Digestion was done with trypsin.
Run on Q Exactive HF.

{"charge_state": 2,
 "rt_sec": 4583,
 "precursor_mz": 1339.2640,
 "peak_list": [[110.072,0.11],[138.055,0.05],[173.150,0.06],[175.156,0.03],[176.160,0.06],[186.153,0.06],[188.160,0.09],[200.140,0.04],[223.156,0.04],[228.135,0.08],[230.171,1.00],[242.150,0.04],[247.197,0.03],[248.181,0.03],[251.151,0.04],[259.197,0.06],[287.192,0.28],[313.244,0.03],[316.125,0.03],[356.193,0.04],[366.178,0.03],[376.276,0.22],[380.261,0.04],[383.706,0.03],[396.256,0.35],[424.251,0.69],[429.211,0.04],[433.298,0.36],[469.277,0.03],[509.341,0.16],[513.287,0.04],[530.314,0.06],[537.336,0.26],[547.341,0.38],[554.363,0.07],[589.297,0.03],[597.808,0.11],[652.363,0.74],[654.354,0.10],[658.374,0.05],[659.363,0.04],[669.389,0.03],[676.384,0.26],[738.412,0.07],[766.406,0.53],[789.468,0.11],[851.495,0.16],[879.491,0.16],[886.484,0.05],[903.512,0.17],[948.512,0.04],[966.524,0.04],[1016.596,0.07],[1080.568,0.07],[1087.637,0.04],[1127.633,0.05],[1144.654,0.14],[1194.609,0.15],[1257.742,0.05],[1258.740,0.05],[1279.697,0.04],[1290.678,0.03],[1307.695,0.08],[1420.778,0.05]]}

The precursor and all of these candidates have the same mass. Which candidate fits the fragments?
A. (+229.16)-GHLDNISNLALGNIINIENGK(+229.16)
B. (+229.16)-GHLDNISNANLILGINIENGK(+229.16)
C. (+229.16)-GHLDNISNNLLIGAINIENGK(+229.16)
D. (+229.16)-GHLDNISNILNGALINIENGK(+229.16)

C, i.e. (+229.16)-GHLDNISNNLLIGAINIENGK(+229.16). Tally of matched b and y ions: 16 for A, 16 for B, 23 for C and 18 for D.

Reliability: confident, 99%
Fragment matches: Imm-H (110.07), int. NI-CO (200.14), int. HL-CO (223.16), int. NI (228.14), whole tag (230.17), int. IGA (242.15), int. HL (251.15), a1 (259.20), b1 (287.19), int. SNN (316.13), int. GAIN (356.19), int. HLD (366.18), y1 (376.28), a2 (396.26), b2 (424.25), int. NISN (429.21), y2 (433.30), a3 (509.34), y3-NH3 (530.31), b3 (537.34), y3 (547.34), b4 (652.36), b10^2 (654.35), y4-H2O (658.37), y4-NH3 (659.36), y4 (676.38), a5 (738.41), b5 (766.41), y5 (789.47), a6 (851.50), b6 (879.49), y6-NH3 (886.48), y6 (903.51), b7-H2O (948.51), b7 (966.52), y7 (1016.60), b8 (1080.57), y8 (1087.64), y19^2 (1127.63), y9 (1144.65), b9 (1194.61), y10 (1257.74), y10+i (1258.74), a10 (1279.70), b10-NH3 (1290.68), b10 (1307.70), b11 (1420.78)